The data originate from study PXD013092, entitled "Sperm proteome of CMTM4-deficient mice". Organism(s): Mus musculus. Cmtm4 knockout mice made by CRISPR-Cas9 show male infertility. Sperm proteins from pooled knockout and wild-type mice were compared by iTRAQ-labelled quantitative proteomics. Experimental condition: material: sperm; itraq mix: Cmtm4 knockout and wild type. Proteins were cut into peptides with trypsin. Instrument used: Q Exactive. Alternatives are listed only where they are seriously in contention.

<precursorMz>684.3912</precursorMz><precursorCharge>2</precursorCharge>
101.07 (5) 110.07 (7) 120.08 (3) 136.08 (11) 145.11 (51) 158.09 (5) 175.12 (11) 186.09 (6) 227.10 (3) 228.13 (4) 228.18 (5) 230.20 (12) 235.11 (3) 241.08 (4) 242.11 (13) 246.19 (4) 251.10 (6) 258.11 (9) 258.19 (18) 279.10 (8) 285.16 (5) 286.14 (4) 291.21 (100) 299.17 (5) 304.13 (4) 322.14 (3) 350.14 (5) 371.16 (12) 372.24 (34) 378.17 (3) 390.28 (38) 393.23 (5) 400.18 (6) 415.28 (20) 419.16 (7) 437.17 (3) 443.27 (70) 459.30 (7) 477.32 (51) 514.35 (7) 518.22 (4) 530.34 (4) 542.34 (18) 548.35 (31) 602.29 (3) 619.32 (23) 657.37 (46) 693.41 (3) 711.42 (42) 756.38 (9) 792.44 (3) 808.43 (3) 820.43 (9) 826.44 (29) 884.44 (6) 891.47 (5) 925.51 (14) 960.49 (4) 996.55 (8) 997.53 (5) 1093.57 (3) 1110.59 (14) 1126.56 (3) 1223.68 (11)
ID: (itraq4)-INAVDYASVK(itraq4) - near certain
Share of listed intensity explained: 82% | Cleavages seen: 9 of 9 | Source protein: Putative protein-lysine deacylase ABHD14B (Abhd14b, Q8VCR7) | Protein positions: 142-151 | Species: Mus musculus | Neutral mass: 1366.768 Da | Order not shown by the fragments: none
Assigned peaks: 291.21 -> y1 | 390.28 -> y2 | 477.32 -> y3 | 548.35 -> y4 | 711.42 -> y5 | 826.44 -> y6 | 925.51 -> y7 | 996.55 -> y8 | 1110.59 -> y9 | 258.19 -> b1 | 372.24 -> b2 | 443.27 -> b3 | 542.34 -> b4 | 657.37 -> b5 | 820.43 -> b6 | 891.47 -> b7 | 459.30 -> y3-H2O | 530.34 -> y4-H2O | 693.41 -> y5-H2O | 808.43 -> y6-H2O | 1093.57 -> y9-NH3 | 960.49 -> b8-H2O | 230.20 -> a1 | 415.28 -> a3 | 514.35 -> a4 | 792.44 -> a6 | 158.09 -> internal NA-CO | 186.09 -> internal NA | 235.11 -> internal YA | 251.10 -> internal DY-CO | 279.10 -> internal DY | 285.16 -> internal NAV | 286.14 -> internal AVD | 304.13 -> internal YAS-H2O | 322.14 -> internal YAS | 350.14 -> internal DYA | 378.17 -> internal VDY | 400.18 -> internal NAVD | 437.17 -> internal DYAS | 136.08 -> Imm-Y | 145.11 -> whole tag